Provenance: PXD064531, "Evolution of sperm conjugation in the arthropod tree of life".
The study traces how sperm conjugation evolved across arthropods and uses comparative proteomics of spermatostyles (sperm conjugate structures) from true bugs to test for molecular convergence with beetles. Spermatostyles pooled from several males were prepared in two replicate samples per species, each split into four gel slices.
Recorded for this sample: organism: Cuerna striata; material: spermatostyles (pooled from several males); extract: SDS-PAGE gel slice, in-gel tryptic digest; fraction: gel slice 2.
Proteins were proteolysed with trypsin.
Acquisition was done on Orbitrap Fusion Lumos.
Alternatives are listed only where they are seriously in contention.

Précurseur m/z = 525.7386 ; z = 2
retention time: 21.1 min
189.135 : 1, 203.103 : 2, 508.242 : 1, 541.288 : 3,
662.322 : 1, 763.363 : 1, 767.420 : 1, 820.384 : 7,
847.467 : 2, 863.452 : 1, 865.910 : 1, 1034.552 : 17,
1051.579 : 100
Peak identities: y6 (662.32), y7 (763.36), y8 (820.38), a2 (203.10)
Top candidate: TEGTSEAEAR
Estimated confidence: 0.90
Modifications: none
Monoisotopic mass: 1049.4625 Da
Share of listed intensity explained: 8%
Cleavages seen: 3 of 9
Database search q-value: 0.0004
Precursor neutral mass: 1049.463 Da